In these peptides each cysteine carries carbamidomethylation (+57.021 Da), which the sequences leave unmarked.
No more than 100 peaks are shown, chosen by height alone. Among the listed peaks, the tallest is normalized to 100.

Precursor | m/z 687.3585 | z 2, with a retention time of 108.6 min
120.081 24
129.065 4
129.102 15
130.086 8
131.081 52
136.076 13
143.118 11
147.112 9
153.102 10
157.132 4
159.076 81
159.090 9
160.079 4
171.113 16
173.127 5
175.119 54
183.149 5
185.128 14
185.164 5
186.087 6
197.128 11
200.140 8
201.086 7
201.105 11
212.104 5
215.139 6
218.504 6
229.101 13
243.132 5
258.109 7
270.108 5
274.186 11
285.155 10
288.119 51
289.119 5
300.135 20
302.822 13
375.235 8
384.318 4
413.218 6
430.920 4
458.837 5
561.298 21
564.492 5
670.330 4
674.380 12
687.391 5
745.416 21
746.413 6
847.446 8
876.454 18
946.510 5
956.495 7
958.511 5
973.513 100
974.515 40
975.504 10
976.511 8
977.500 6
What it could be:
1. SAELPMAISAIDR (0.99)
Bond coverage: 8 of 12 | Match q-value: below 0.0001 | Organism: Proteus mirabilis | Precursor neutral mass: 1372.702 Da | Residues the ladder does not order: S1-A2, S9-D12
What each peak is: 131.081 [a2], 157.132 [int AI-CO], 159.076 [b2], 160.079 [b2 isotope], 175.119 [y1], 185.128 [int AI], 201.086 [int AE], 201.105 [int PM-CO], 215.139 [int EL-CO], 229.101 [int PM], 243.132 [int EL], 270.108 [b3-H2O], 288.119 [b3], 289.119 [b3 isotope], 300.135 [int PMA], 413.218 [int LPMA], 561.298 [y5], 674.380 [y6], 745.416 [y7], 746.413 [y7 isotope], 876.454 [y8], 956.495 [y9-NH3], 973.513 [y9], 974.515 [y9 isotope]

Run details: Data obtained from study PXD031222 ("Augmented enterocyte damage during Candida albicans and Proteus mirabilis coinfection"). Species listed for the study: Candida albicans and Proteus mirabilis HI4320. Conditions of this sample: strain: HI4320; medium: KBM cell culture medium; treatment: none (unconditioned medium); time: 5 h. Proteins were cut into peptides with trypsin. Instrument of acquisition: Q Exactive HF.